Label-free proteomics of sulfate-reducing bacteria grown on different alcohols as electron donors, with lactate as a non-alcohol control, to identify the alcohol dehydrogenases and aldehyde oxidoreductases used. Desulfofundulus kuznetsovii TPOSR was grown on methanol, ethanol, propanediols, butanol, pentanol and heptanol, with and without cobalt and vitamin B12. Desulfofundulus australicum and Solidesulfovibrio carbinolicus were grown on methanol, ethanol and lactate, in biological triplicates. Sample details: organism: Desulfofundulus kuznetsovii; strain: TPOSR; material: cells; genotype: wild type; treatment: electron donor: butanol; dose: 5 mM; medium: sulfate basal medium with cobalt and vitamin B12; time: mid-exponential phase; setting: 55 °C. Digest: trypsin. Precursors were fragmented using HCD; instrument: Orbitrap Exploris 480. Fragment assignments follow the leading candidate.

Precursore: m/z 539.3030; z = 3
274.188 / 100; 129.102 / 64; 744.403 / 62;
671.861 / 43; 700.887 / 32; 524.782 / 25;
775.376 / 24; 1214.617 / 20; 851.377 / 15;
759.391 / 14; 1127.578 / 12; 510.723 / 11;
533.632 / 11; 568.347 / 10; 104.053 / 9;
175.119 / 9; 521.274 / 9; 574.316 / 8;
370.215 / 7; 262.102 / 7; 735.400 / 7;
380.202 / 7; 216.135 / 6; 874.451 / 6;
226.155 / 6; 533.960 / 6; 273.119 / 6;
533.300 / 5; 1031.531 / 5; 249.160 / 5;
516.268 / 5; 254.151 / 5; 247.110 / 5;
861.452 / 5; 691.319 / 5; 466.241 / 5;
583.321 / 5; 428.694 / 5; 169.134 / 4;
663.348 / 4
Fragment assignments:
175.12  y1 +R
274.19  y2 +V
583.32  y5 +PPD
524.78  y9++
574.32  y10++ +V
700.89  y13++ +GPV
744.40  y14++ +S
216.14  b2 +KS
568.35  b6
671.86  b13++
1031.53  y9-NH3
516.27  y9-NH3++
735.40  y14-H2O++
663.35  b13-NH3++
533.30  p-H2O+++
533.63  p-NH3+++
254.15  int. GPV
466.24  int. PPDR
Sequences that fit: {"KSGPVVPPDRPPDVR": "very strong, 99%"}
Theoretical neutral mass: 1614.8842 Da
Precursor error: +1.8 ppm
Cleavages seen: 7 of 14
Observed mass: 1614.887 Da
Residues whose order the peaks leave open: G3-V5, P7-R10, P11-D13